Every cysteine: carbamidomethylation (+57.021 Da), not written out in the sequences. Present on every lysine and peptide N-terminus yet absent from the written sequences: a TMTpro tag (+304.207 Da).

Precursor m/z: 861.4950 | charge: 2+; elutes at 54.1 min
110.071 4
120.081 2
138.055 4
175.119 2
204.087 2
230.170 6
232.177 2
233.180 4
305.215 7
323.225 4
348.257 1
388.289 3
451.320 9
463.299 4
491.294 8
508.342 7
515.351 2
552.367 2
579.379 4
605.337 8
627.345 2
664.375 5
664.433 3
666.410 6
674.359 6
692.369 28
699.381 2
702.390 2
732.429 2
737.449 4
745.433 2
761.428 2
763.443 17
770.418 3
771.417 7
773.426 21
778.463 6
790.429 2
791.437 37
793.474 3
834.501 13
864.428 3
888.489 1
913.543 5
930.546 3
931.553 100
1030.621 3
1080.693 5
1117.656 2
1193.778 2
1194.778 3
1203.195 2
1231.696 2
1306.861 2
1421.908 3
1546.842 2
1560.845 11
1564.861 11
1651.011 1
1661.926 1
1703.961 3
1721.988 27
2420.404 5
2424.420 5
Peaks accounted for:
y_1+ +K: 451.320
y_2+ +G: 508.342
y_3+ +A: 579.379
y_4+ +S: 666.410
y_5+ +A: 737.449
y_6+ +P: 834.501
y_7+ +P: 931.553
y_8+ +V: 1030.621
y_9+ +S: 1117.656
y_10+ +N: 1231.696
b_1+ +W: 491.294
b_2+ +N: 605.337
b_3+ +S: 692.369
b_4+ +V: 791.437
b_5+ +P: 888.489
y_7-H2O+: 913.543
b_3-H2O+: 674.359
b_4-H2O+: 773.426
a_1+: 463.299
a_3+: 664.375
a_4+: 763.443
prec+: 1721.988
cleaved tag: 305.215
Best hit: WNSVPPASAGK
ID confidence: almost certain, 99%
Modifications: only the fixed ones | Molecular formula: C66[13C]14H126N16[15N]4O21 | Share of listed intensity explained: 71% | Backbone bonds with an ion: 10 of 10 | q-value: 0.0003 | Protein match: Protein LYRIC (Mtdh, Q9Z1W6) | Position in protein: 303-313 | Organism: Rattus norvegicus | Neutral mass: 1720.975 Da | Order not shown by the fragments: none

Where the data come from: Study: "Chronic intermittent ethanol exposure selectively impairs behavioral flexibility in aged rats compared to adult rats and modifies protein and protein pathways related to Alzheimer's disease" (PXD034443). Sample from Rattus norvegicus. Sample details: material: hippocampus; time: aged (70 weeks old at start); tmt mix: ethanol gavage and water gavage rats; fraction: 13. Digestion: trypsin. Mass spectrometer used: Q Exactive HF.